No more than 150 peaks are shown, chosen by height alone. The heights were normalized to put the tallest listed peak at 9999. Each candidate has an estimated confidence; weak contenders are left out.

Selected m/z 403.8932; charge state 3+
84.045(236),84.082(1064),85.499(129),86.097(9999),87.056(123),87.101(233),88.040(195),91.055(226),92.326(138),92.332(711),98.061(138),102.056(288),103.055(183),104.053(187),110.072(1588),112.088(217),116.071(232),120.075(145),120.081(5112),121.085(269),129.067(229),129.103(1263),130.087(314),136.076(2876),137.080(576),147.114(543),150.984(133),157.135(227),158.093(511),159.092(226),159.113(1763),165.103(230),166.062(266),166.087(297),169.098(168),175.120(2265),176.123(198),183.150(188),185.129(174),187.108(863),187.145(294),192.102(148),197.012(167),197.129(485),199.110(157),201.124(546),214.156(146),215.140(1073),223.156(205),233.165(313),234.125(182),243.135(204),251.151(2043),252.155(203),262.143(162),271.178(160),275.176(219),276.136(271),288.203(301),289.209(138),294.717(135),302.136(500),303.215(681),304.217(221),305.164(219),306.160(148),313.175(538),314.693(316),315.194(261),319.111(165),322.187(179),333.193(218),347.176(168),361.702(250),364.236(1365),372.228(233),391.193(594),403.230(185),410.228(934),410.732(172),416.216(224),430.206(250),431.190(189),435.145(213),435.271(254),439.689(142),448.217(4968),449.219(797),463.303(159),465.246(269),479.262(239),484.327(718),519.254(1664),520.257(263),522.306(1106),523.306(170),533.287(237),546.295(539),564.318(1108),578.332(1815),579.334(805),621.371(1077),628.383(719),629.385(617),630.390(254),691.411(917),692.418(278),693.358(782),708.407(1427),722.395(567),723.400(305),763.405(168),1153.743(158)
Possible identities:
1. LHLVDLAGSER (prob. 0.95)
Chemical formula: C52H88N16O17
Precursor mass error: +5.3 ppm
Precursor neutral mass: 1208.658 Da
Peak annotations: 84.045 imm(E-H2O), 86.097 imm(L/I), 87.101 imm(L/I) M+1, 88.040 imm(D), 102.056 imm(E), 110.072 imm(H), 112.088 imm(R-NH3), 129.067 internal-AG, 157.135 internal-LA-CO, 158.093 y1-NH3, 175.120 y1, 176.123 y1 M+1, 185.129 internal-LA, 223.156 a2, 251.151 b2, 252.155 b2 M+1, 364.236 b3, 391.193 y3, 430.206 y4-H2O, 431.190 y4-NH3, 448.217 y4, 449.219 y4 M+1, 463.303 b4, 465.246 internal-HLVD, 519.254 y5, 520.257 y5 M+1, 578.332 b5, 579.334 b5 M+1, 691.411 b6, 692.418 b6 M+1

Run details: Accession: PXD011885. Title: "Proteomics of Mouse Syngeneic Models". Derived from Mus musculus. The sample: strain: EL4; tumor type: T cell lymphoma; extract: membrane-enriched fraction. Proteins were subjected to digestion with trypsin. Instrument: Q Exactive (fragmentation by HCD).